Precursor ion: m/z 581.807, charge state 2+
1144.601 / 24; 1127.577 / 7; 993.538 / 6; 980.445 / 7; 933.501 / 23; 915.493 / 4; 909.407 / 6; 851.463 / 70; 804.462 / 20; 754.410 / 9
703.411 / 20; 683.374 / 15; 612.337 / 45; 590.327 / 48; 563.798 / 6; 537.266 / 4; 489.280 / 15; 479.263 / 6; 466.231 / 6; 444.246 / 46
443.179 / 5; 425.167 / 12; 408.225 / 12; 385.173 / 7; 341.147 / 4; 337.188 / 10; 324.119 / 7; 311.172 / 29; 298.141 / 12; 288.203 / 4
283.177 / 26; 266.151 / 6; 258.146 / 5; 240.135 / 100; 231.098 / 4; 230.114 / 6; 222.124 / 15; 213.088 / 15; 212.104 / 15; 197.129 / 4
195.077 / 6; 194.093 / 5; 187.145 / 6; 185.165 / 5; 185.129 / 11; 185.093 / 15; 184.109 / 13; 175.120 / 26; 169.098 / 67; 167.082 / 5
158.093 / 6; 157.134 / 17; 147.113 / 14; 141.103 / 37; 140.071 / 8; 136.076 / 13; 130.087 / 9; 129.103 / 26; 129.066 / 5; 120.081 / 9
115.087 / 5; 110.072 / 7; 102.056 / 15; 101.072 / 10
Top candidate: QTETLTSNLR
Confidence in the match: 99%
Other possibilities: none close
Modified residues: none | Matched intensity: 23% | Bond coverage: 7 of 9 | Protein match: Zinc finger and BTB domain-containing protein 20 (ZBTB20, Q9HC78) | Location: 479-488 | Taxon: Homo sapiens | Order not shown by the fragments: Q1-T2, S7-N8
Annotated peaks: {"a1": 101.072, "Imm-E": 102.056, "y1-NH3": 158.093, "y1": 175.120, "b2-H2O": 212.104, "b2-NH3": 213.088, "b2": 230.114, "y2": 288.203, "b3-H2O": 341.147, "b4-NH3": 443.179, "y4": 489.280, "y5": 590.327, "y6": 703.411, "y7": 804.462, "y8-H2O": 915.493, "y8": 933.501}

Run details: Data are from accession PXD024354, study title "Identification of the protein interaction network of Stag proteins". Source species: Homo sapiens. Protease: trypsin. Acquisition was done on Q Exactive. Note that fragments of known charge are reported as if singly charged.